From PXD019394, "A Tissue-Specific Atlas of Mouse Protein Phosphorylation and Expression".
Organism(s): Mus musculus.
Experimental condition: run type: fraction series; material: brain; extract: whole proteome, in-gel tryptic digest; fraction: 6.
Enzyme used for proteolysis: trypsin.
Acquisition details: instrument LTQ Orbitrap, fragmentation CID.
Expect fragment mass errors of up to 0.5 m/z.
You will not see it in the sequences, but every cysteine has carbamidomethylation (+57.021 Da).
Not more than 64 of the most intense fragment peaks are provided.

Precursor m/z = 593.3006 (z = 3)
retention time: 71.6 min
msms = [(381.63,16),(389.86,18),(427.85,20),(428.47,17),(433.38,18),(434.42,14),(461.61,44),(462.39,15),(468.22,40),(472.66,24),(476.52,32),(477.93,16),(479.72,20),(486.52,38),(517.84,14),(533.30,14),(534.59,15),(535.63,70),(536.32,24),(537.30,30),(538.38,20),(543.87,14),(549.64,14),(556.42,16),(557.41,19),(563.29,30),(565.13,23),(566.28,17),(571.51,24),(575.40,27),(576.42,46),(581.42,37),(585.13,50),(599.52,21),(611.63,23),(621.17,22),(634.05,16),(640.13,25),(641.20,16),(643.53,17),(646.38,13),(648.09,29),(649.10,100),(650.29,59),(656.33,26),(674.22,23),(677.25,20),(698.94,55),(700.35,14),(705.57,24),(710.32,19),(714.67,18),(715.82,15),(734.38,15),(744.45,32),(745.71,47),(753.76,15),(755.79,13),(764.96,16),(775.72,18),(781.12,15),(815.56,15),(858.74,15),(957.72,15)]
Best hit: FQSVADLCLYLYSAK
Match probability: 0.95
Molecular formula: C82H124N18O24S | Theoretical neutral mass: 1776.8757 Da | Mass error: +2.4 ppm | Intensity explained: 13% | Order taken from the database: F1-A5, D6-C8, Y12-S13, A14-K15
Peaks accounted for:
461.61	b8²⁺
468.22	y4
581.42	y5
744.45	y6
599.52	b10²⁺
781.12	b13²⁺
533.30	b5
517.84	b9²⁺